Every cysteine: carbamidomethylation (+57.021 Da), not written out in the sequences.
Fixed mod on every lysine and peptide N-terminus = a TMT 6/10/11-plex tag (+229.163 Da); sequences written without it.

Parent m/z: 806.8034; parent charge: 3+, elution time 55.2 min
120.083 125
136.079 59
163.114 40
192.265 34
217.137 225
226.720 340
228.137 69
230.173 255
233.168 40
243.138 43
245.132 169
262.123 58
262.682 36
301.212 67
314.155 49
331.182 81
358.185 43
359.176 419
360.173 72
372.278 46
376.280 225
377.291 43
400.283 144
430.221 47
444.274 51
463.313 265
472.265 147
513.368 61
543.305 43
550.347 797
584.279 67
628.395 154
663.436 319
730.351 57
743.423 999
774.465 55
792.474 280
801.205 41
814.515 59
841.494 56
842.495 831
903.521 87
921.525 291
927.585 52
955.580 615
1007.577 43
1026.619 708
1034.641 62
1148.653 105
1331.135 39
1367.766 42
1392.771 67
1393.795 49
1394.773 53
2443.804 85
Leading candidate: AVIDDVLAPFNLEEISSK [99%]
PTMs: only the fixed ones
Mass error: +17.5 ppm
Explained intensity: 84%
Measured neutral mass: 2417.388 Da
Order not shown by the fragments: P9-F10, N11-L12
What each peak is: imm(F) at 120.083 | PF-CO internal at 217.137 | NL internal at 228.137 | whole tag at 230.173 | LE internal at 243.138 | PF internal at 245.132 | FN internal at 262.123 | b1 at 301.212 | PFN internal at 359.176 | y1 at 376.280 | b2 at 400.283 | APFN internal at 430.221 | y2 at 463.313 | PFNL internal at 472.265 | b3 at 513.368 | y3 at 550.347 | b4 at 628.395 | y4 at 663.436 | PFNLEE internal at 730.351 | b5 at 743.423 | y5-H2O at 774.465 | y5 at 792.474 | b6 at 842.495 | y6-H2O at 903.521 | y6 at 921.525 | a7 at 927.585 | b7 at 955.580 | b8 at 1026.619 | y8 at 1148.653 | b11-NH3 at 1367.766 | y10 at 1392.771 | y10 iso1 at 1393.795

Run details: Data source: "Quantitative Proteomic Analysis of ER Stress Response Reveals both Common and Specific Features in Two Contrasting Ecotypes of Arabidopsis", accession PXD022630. This sample is of Arabidopsis thaliana origin. Experimental condition: material: whole seedlings. Digestion: trypsin. Tandem mass spectra were obtained on Q Exactive by means of HCD fragmentation.